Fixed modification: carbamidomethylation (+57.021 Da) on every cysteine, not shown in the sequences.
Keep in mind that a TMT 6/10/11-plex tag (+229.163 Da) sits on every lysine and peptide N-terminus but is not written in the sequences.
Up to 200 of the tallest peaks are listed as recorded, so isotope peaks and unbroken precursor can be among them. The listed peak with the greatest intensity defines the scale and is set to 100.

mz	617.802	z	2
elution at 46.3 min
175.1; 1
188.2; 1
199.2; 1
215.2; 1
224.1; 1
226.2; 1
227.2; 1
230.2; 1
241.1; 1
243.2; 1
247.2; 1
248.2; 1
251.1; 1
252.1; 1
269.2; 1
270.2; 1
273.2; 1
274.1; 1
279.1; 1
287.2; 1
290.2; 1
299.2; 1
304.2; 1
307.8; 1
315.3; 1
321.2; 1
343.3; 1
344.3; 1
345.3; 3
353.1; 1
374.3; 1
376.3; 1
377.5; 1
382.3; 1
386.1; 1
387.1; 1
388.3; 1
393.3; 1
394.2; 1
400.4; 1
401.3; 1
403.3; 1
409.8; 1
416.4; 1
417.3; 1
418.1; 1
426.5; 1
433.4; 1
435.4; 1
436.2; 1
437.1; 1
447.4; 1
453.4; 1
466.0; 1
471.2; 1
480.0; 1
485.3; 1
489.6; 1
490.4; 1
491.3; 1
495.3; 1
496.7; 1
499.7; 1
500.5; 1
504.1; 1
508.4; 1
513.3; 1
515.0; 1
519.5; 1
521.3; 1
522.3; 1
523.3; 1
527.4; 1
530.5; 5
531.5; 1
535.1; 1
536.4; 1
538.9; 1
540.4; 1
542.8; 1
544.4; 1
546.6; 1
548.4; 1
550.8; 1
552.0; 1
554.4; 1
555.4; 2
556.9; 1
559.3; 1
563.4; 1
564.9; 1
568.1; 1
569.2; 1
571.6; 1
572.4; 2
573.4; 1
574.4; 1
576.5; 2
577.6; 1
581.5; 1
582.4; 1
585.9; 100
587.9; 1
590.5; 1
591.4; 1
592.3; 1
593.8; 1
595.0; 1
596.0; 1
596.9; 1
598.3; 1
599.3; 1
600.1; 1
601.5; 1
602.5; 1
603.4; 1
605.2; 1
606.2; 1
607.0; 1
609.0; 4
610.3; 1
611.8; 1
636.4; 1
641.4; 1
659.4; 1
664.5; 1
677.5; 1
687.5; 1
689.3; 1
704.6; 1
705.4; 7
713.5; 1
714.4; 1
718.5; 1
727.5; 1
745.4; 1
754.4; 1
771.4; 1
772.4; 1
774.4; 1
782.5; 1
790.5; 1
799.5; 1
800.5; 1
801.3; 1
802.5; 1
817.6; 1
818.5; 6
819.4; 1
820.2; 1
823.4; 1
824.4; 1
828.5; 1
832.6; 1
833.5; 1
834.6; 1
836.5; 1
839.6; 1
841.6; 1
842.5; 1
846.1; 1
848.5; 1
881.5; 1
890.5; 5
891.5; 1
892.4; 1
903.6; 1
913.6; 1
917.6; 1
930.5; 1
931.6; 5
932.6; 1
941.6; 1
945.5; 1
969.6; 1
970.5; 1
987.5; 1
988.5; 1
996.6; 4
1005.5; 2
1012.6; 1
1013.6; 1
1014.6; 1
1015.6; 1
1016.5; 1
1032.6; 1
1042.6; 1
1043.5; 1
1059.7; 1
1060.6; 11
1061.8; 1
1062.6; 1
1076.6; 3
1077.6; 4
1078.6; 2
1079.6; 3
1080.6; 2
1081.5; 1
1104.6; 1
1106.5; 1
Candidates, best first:
* LM(ox)EYYDR - uncertain, 60%
* something else - uncertain, 40%
Peak identities:
ion	m/z
b6	1060.6
precursor-H2O(2+)	609.0
b6 13C	1061.8

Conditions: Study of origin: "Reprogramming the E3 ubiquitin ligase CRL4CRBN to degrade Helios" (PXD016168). Organism: Homo sapiens. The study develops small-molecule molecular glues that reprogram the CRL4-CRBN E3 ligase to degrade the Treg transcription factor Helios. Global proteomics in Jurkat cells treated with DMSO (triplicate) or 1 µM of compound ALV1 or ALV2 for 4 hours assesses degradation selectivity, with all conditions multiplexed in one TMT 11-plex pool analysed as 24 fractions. The sample was digested using trypsin. The instrument was Orbitrap Fusion Lumos, and the fragmentation method was CID. The fragment scans are low resolution (about ±0.5 m/z).